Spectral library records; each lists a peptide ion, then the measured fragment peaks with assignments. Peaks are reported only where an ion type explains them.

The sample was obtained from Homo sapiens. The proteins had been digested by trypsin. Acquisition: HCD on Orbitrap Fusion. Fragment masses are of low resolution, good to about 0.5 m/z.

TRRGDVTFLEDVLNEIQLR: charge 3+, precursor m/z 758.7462
157.15 202 y1-H2O
175.24 225 y1
293.80 561 b5^2
343.22 138 b6^2
397.12 124 b3-NH3
453.32 148 b4-H2O
467.35 165 b8^2
529.25 172 y4
586.36 999 b5
587.27 485 b5 isotope
645.99 702 b11^2
695.45 210 b12^2
772.40 271 y6
885.50 300 y7
933.28 154 b8
984.55 325 y8
1099.40 133 y9
Confidence: firm

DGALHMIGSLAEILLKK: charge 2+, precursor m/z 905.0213
129.13 942 y1-H2O
244.15 454 b3
357.23 276 b4
388.30 211 y3
466.33 206 a5
494.26 569 b5
501.47 218 y4
598.45 271 b12^2
625.30 426 b6
727.12 624 y13^2
738.43 328 b7
796.46 999 y7-H2O
847.63 268 y16^2
1054.65 185 y10-NH3
1071.67 536 y10
1072.77 277 y10 isotope
1184.77 454 y11
1185.77 297 y11 isotope
1195.59 328 b12
1196.69 206 b12 isotope
1290.69 460 b13-H2O
1291.70 376 b13-H2O isotope
1308.73 238 b13
1315.76 419 y12
1316.74 212 y12 isotope
1452.91 229 y13
1453.85 250 y13 isotope
Confidence: firm

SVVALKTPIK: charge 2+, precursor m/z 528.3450
129.13 614 y1-H2O
147.14 407 y1
159.09 999 a2
187.16 871 b2
286.22 426 b3
357.30 440 y3
358.22 123 y3 isotope
385.85 198 y7^2
435.52 696 y8^2
458.35 150 y4
519.22 137 precursor-H2O^2
586.48 239 y5
699.46 345 y6
700.47 179 y6 isotope
770.53 589 y7
771.52 357 y7 isotope
869.58 564 y8
870.64 324 y8 isotope
909.49 43 b9
Confidence: firm